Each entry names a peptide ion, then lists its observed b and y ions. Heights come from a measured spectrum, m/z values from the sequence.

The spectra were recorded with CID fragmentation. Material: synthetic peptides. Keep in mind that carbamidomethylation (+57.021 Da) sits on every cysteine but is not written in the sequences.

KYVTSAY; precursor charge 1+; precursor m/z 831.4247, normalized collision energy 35
292.166 : 2 [b2]
340.150 : 2 [y3]
391.234 : 13 [b3]
441.198 : 3 [y4]
492.282 : 12 [b4]
540.266 : 5 [y5]
579.314 : 25 [b5]
650.351 : 100 [b6]
703.330 : 5 [y6]

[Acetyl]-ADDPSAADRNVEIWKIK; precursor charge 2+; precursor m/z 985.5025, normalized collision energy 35
388.292 : 2 [y3]
574.371 : 4 [y4]
577.757 : 1 [b11(2+)]
593.359 : 4 [y9(2+)]
687.455 : 3 [y5]
791.860 : 2 [b14(2+)]
813.952 : 100 [y14(2+)]
816.498 : 1 [y6]
871.465 : 20 [y15(2+)]
912.450 : 18 [b16(2+)]
941.396 : 2 [b9]
1055.439 : 2 [b10]
1154.507 : 3 [b11]
1185.710 : 4 [y9]
1283.550 : 11 [b12]
1396.634 : 16 [b13]
1582.713 : 9 [b14]
1710.808 : 2 [b15]

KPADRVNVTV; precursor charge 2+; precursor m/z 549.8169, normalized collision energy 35
219.134 : 9 [y2]
226.155 : 5 [b2]
391.219 : 8 [b7(2+)]
412.219 : 9 [b4]
432.245 : 9 [y4]
440.754 : 42 [b8(2+)]
485.769 : 43 [y9(2+)]
491.277 : 100 [b9(2+)]
531.314 : 15 [y5]
568.320 : 2 [b5]
667.389 : 3 [b6]
687.415 : 12 [y6]
781.432 : 5 [b7]
802.442 : 8 [y7]
873.479 : 23 [y8]
880.500 : 11 [b8]
970.532 : 69 [y9]

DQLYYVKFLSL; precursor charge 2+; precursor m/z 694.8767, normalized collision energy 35
219.134 : 17 [y2]
244.093 : 20 [b2]
332.218 : 2 [y3]
357.177 : 28 [b3]
479.286 : 9 [y4]
520.240 : 25 [b4]
529.271 : 2 [b8(2+)]
573.334 : 2 [y9(2+)]
585.813 : 9 [b9(2+)]
607.381 : 52 [y5]
629.329 : 33 [b10(2+)]
637.363 : 1 [y10(2+)]
683.304 : 19 [b5]
706.450 : 29 [y6]
782.372 : 50 [b6]
869.513 : 82 [y7]
910.467 : 10 [b7]
1032.576 : 56 [y8]
1057.535 : 14 [b8]
1145.661 : 27 [y9]
1170.619 : 100 [b9]
1257.651 : 7 [b10]

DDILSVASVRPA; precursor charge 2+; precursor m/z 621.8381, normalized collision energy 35
187.108 : 16 [y2]
343.209 : 28 [y3]
344.145 : 12 [b3]
442.277 : 10 [y4]
457.229 : 8 [b4]
506.811 : 1 [y10(2+)]
529.309 : 99 [y5]
544.261 : 5 [b5]
564.325 : 1 [y11(2+)]
577.314 : 2 [b11(2+)]
600.346 : 32 [y6]
643.330 : 5 [b6]
699.415 : 7 [y7]
714.367 : 12 [b7]
786.447 : 13 [y8]
801.399 : 6 [b8]
899.531 : 5 [y9]
900.467 : 10 [b9]
1056.568 : 100 [b10]

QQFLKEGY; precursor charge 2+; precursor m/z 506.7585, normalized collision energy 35
182.081 : 34 [y1]
239.103 : 11 [y2]
248.624 : 1 [y4(2+)]
257.124 : 5 [b2]
368.145 : 10 [y3]
378.700 : 18 [y6(2+)]
387.711 : 16 [b6(2+)]
416.222 : 6 [b7(2+)]
496.240 : 100 [y4]
517.277 : 1 [b4]
609.324 : 32 [y5]
756.393 : 41 [y6]
831.436 : 19 [b7]

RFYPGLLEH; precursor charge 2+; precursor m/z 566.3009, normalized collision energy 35
285.119 : 9 [y2]
304.177 : 2 [b2]
367.703 : 3 [b6(2+)]
398.203 : 9 [y3]
424.245 : 3 [b7(2+)]
467.240 : 20 [b3]
488.250 : 3 [y8(2+)]
488.766 : 2 [b8(2+)]
511.287 : 3 [y4]
621.314 : 5 [b5]
665.362 : 18 [y6]
734.398 : 26 [b6]
828.425 : 2 [y7]
847.482 : 38 [b7]
975.493 : 11 [y8]
976.525 : 100 [b8]

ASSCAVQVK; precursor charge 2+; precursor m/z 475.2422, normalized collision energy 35
147.113 : 8 [y1]
159.076 : 8 [b2]
246.181 : 31 [y2]
352.692 : 4 [y6(2+)]
374.240 : 42 [y3]
396.208 : 100 [y7(2+)]
406.139 : 6 [b4]
439.724 : 18 [y8(2+)]
544.345 : 28 [y5]
576.245 : 19 [b6]
704.376 : 40 [y6]
791.408 : 39 [y7]
803.372 : 20 [b8]
878.440 : 1 [y8]

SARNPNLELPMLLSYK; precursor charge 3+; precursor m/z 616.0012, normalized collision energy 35
310.176 : 1 [y2]
312.192 : 2 [y5(2+)]
320.662 : 2 [b6(2+)]
377.712 : 9 [y6(2+)]
397.208 : 8 [y3]
426.238 : 44 [y7(2+)]
429.220 : 2 [b4]
441.725 : 26 [b8(2+)]
482.780 : 11 [y8(2+)]
498.267 : 100 [b9(2+)]
510.292 : 4 [y4]
526.273 : 3 [b5]
547.302 : 3 [y9(2+)]
603.844 : 8 [y10(2+)]
623.376 : 3 [y5]
640.316 : 4 [b6]
668.856 : 6 [b12(2+)]
709.392 : 2 [y12(2+)]
725.398 : 12 [b13(2+)]
753.400 : 4 [b7]
754.417 : 3 [y6]
768.914 : 3 [b14(2+)]
844.464 : 1 [y14(2+)]
851.470 : 86 [y7]
882.443 : 10 [b8]
964.554 : 14 [y8]
995.527 : 15 [b9]
1093.596 : 7 [y9]
1206.680 : 1 [y10]

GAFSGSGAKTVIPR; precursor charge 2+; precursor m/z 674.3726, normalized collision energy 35
272.172 : 33 [y2]
276.134 : 6 [b3]
363.166 : 4 [b4]
385.256 : 22 [y3]
392.756 : 1 [y7(2+)]
420.188 : 2 [b5]
421.266 : 2 [y8(2+)]
464.782 : 13 [y9(2+)]
482.248 : 1 [b11(2+)]
484.324 : 23 [y4]
493.293 : 20 [y10(2+)]
507.220 : 4 [b6]
536.809 : 75 [y11(2+)]
538.790 : 2 [b12(2+)]
564.241 : 2 [b7]
585.372 : 66 [y5]
587.317 : 6 [b13(2+)]
610.343 : 100 [y12(2+)]
635.278 : 8 [b8]
645.862 : 8 [y13(2+)]
713.467 : 41 [y6]
763.373 : 6 [b9]
784.504 : 22 [y7]
841.525 : 54 [y8]
864.421 : 9 [b10]
928.557 : 26 [y9]
963.489 : 16 [b11]
985.579 : 47 [y10]
1072.611 : 33 [y11]
1076.573 : 27 [b12]
1173.626 : 4 [b13]
1219.679 : 4 [y12]